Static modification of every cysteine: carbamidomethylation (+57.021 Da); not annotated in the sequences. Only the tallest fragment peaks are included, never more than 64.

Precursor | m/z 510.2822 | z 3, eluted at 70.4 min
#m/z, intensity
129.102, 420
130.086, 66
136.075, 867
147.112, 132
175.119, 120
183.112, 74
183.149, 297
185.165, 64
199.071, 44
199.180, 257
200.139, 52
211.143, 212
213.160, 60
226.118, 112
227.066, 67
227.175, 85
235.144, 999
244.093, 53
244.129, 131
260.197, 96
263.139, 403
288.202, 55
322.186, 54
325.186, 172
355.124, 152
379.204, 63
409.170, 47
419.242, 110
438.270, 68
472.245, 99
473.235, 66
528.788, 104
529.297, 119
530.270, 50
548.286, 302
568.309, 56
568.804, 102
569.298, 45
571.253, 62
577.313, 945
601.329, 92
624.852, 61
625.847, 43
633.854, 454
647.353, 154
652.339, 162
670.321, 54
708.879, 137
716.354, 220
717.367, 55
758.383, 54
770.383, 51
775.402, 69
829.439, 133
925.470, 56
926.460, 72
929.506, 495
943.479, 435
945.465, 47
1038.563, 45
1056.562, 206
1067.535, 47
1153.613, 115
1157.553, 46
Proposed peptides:
  YVLPLNIDKAD[Dehydrated]TGK	0.65
  YVLPLNIDKADT[Dehydrated]GK	0.20
Measured neutral mass: 1527.825 Da
Peak labels, taking the likeliest candidate: [(129.102, "y1-H2O"), (130.086, "y1-NH3"), (136.075, "immonium Y"), (147.112, "y1"), (183.149, "internal-LP-CO"), (185.165, "internal-VL-CO"), (199.071, "internal-D[Dehydrated]T"), (200.139, "internal-KA"), (211.143, "internal-LP"), (213.160, "internal-VL"), (235.144, "a2"), (244.129, "internal-DK"), (263.139, "b2"), (325.186, "internal-PLN"), (438.270, "internal-LPLN"), (472.245, "y9++"), (473.235, "y5"), (528.788, "y10++"), (568.309, "y11-H2O++"), (568.804, "y11-NH3++"), (577.313, "y11++"), (601.329, "y6"), (624.852, "y12-H2O++"), (633.854, "y12++"), (716.354, "y7"), (829.439, "y8"), (925.470, "y9-H2O"), (926.460, "y9-NH3"), (943.479, "y9"), (1038.563, "y10-H2O"), (1056.562, "y10"), (1153.613, "y11")]

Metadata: Organism of origin: Homo sapiens. Digestion enzyme: trypsin. Data were collected on Orbitrap Fusion Lumos.